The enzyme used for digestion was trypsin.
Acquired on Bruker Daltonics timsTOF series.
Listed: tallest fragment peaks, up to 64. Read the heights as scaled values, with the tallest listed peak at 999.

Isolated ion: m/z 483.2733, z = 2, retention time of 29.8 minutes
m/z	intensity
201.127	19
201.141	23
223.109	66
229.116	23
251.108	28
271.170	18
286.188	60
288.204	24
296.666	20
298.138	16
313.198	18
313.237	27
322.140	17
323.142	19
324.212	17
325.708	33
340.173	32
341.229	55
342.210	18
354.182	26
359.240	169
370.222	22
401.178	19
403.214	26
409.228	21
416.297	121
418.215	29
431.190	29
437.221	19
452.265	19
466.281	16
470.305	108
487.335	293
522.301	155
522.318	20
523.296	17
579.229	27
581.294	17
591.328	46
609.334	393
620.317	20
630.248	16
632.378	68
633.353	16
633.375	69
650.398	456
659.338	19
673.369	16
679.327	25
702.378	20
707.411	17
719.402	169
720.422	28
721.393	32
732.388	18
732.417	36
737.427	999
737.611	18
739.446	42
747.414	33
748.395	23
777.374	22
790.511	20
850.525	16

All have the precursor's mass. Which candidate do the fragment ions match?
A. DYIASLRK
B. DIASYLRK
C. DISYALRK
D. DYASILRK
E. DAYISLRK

Answer: C, DISYALRK. The b and y ion matches total 2 for A, 4 for B, 7 for C, 2 for D and 2 for E.

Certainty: 0.99
Peak identities: 201.127 (a2+); 229.116 (b2+); 286.188 (y2-NH3+); 298.138 (b3-H2O+); 322.140 (internal SYA); 325.708 (y5++); 341.229 (internal ALR); 416.297 (y3+); 470.305 (y4-NH3+); 487.335 (y4+); 633.375 (y5-NH3+); 650.398 (y5+); 737.427 (y6+); 850.525 (y7+)